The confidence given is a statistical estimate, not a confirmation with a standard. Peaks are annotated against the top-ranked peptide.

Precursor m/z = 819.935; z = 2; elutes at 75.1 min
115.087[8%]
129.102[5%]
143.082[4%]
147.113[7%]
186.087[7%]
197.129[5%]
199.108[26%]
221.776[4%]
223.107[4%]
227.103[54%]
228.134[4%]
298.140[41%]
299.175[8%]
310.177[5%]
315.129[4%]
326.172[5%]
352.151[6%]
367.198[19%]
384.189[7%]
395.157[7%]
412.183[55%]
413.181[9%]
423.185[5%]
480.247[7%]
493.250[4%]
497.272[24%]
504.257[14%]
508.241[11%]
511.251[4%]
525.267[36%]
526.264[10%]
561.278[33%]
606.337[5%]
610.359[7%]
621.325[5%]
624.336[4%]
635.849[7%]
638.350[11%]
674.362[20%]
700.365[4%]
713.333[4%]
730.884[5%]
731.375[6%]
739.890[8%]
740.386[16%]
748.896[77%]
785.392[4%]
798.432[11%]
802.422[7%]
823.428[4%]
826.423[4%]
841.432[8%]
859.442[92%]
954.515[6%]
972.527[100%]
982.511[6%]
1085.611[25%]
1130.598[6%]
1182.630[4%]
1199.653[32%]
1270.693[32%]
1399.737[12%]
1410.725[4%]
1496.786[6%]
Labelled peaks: 147.113 = y1; 310.177 = y2; 367.198 = y3; 504.257 = y4; 561.278 = y5; 674.362 = y6; 802.422 = y7; 859.442 = y8; 972.527 = y9; 1085.611 = y10; 1199.653 = y11; 1270.693 = y12; 635.849 = y12^2; 1399.737 = y13; 700.365 = y13^2; 1496.786 = y14; 748.896 = y14^2; 143.082 = b1; 129.102 = y1-H2O; 785.392 = y7-NH3; 1182.630 = y11-NH3; 739.890 = y14-H2O^2; 740.386 = y14-NH3^2; 115.087 = a1; 186.087 = int. AN; 199.108 = int. PE-CO; 227.103 = int. PE; 228.134 = int. NI; 298.140 = int. PEA; 315.129 = int. EAN; 412.183 = int. PEAN; 525.267 = int. PEANI; 638.350 = int. PEANIL
Top hit: (carb)-VPEANILGQIGHGYK
Match confidence: confident
PTMs: carbamylation on the N-terminus; Elemental formula: C73H115N21O22; Monoisotopic mass: 1637.8526 Da; From protein: Short/branched chain specific acyl-CoA dehydrogenase, mitochondrial (ACADSB, P45954); Residues: 270-284; Taxon: Homo sapiens; Order not shown by the fragments: none

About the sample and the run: Taxonomy: Homo sapiens. Conditions of this sample: material: liver tissue; method: LC-MS/MS, Q Exactive HF. The peptides come from proteins digested with trypsin. Note that fragmentation was by HCD.